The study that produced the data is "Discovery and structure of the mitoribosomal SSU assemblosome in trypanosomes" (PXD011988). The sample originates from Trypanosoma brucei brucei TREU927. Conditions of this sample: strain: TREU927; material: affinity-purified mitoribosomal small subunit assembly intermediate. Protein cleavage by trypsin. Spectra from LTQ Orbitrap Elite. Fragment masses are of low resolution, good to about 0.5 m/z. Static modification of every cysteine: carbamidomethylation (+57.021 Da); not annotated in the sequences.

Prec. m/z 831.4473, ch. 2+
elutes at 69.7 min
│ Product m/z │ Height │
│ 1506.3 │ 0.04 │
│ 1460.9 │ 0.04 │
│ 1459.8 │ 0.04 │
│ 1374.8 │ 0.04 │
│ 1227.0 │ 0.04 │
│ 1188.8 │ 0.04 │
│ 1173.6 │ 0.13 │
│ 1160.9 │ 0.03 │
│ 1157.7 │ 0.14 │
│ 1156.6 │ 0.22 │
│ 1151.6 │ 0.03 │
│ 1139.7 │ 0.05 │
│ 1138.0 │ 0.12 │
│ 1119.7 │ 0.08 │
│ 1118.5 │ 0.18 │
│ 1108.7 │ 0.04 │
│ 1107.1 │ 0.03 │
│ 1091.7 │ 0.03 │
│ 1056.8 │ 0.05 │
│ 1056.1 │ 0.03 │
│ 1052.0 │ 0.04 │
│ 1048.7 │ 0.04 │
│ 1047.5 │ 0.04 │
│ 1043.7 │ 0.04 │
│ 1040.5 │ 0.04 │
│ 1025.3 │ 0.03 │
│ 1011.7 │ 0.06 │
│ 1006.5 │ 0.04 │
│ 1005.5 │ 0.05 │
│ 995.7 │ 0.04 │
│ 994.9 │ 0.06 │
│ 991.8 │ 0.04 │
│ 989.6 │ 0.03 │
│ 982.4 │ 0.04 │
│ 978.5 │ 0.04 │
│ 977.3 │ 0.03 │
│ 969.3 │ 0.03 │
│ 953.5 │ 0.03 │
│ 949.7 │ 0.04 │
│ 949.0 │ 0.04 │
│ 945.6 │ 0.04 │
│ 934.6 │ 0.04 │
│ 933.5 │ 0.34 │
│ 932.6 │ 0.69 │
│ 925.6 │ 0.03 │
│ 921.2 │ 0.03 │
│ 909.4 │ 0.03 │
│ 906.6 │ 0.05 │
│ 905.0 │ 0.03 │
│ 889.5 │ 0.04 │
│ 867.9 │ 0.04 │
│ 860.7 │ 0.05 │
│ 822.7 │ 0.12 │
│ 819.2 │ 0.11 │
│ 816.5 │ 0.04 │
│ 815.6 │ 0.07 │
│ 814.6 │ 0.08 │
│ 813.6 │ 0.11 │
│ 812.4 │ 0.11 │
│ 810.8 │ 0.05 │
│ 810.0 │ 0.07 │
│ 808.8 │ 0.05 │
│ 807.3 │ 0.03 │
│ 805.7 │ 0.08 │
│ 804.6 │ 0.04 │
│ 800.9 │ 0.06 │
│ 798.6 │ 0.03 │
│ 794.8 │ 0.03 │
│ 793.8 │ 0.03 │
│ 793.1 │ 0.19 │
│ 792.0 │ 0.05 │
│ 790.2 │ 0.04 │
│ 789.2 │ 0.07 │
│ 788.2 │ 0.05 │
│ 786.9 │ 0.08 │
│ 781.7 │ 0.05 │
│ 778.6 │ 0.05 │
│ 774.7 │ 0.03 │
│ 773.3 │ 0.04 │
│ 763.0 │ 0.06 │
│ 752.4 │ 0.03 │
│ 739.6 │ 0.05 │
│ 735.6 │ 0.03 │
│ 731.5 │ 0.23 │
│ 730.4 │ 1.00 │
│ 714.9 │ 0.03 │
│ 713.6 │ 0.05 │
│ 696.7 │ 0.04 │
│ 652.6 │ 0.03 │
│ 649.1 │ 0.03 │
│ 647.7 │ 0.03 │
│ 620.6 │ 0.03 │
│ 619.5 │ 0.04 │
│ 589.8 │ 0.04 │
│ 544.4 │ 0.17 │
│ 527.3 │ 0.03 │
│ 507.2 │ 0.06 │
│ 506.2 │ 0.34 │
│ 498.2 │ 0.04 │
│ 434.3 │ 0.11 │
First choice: VGLVDLVVDGEQQLR and a sodium ion in place of a proton (+21.982 Da), position not fixed by the fragments
Certainty: 90%
Taxon: Trypanosoma brucei
Peaks accounted for: 506.2 -> b5, 507.2 -> b5+i, 527.3 -> y4-17, 544.4 -> y4, 730.4 -> y6, 731.5 -> y6+i, 822.7 -> prec-18^2, 932.6 -> b9, 933.5 -> b9+i, 989.6 -> b10, 1118.5 -> b11, 1156.6 -> y10, 1157.7 -> y10+i, 1459.8 -> a14